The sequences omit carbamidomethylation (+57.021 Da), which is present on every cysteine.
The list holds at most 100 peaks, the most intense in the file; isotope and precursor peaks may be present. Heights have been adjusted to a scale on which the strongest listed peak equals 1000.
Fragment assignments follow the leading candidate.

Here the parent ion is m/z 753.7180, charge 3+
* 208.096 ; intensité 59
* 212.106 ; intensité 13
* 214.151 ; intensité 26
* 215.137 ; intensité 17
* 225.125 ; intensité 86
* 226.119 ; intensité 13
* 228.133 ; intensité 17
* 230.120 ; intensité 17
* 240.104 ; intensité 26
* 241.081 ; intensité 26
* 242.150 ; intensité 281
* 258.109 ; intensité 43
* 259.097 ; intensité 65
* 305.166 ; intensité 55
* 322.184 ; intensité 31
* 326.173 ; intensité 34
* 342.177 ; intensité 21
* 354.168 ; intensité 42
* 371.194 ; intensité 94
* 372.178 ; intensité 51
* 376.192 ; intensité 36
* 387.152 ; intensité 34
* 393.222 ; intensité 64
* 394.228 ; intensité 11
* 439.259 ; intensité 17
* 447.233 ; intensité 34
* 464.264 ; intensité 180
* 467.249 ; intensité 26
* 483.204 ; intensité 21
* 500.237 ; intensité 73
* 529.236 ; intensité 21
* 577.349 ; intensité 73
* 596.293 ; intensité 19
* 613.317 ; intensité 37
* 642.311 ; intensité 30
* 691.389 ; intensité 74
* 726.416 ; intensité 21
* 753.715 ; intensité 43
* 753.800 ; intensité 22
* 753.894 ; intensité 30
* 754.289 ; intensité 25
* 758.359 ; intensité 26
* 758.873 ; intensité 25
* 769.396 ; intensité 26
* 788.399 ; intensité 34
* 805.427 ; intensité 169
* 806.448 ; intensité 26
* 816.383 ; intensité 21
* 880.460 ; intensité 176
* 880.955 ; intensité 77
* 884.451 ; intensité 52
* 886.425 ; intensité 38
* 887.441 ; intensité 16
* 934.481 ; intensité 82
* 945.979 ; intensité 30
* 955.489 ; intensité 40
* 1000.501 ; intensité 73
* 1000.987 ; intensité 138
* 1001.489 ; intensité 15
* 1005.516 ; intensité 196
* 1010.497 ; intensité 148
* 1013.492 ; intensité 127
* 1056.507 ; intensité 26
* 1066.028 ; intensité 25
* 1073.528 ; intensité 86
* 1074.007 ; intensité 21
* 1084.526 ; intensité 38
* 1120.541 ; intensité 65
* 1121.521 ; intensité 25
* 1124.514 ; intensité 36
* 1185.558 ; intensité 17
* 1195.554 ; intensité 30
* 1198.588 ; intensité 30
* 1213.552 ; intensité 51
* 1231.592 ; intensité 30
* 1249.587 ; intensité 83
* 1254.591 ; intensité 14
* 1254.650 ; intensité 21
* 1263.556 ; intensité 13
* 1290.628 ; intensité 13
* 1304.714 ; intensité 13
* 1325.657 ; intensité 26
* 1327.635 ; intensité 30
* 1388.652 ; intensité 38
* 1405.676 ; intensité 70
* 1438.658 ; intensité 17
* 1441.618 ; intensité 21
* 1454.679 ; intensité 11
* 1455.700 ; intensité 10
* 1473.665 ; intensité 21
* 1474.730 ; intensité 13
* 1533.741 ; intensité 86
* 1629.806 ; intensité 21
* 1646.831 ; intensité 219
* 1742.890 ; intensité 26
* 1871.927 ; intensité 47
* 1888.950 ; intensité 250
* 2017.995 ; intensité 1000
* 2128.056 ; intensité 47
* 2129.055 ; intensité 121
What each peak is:
  2017.995 y17
  242.150 b2
  1888.950 y16
  1646.831 y14
  1005.516 y9
  464.264 y4
  880.460 y15++
  805.427 y7
  1000.987 y17-NH3++
  2129.055 y18-NH3
  371.194 b3
  1533.741 y13
  225.125 b2-NH3
  1073.528 y18++
  1249.587 y11
  934.481 y8
  880.955 y15++ iso1
  691.389 y6
  500.237 b4
  1000.501 y17-H2O++
  577.349 y5
  1405.676 y12
  1120.541 y10
  393.222 y3
  305.166 y2-NH3
  372.178 int EEI
  1871.927 y16-NH3
  2128.056 y18-H2O
  753.715 parent+++
  258.109 int QE
  354.168 b3-NH3
  1388.652 y12-NH3
  613.317 b5
  376.192 y3-NH3
  788.399 y7-NH3
  447.233 y4-NH3
  387.152 int QEE
  322.184 y2
  1231.592 y11-H2O
  1742.890 y15-NH3
  1325.657 b11
  214.151 a2
  758.359 y13-H2O++
  758.873 y13-NH3++
  483.204 b4-NH3
  726.416 b6
  1629.806 y14-NH3
  342.177 int NNL
  529.236 int QRED
  1254.650 b10
  596.293 b5-NH3
  228.133 int NL
  1001.489 y17-NH3++ iso1
  394.228 y3 iso1
Rank 1: LQEEILQREDAENNLAAFR
P(correct): 99%
Monoisotopic mass: 2258.1291 Da; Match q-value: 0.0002; Measured neutral mass: 2258.132 Da

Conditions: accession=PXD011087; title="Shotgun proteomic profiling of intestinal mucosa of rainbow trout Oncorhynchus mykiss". Species of origin: Oncorhynchus mykiss. Cleaved with trypsin. Mass spectrometer used: TripleTOF 5600.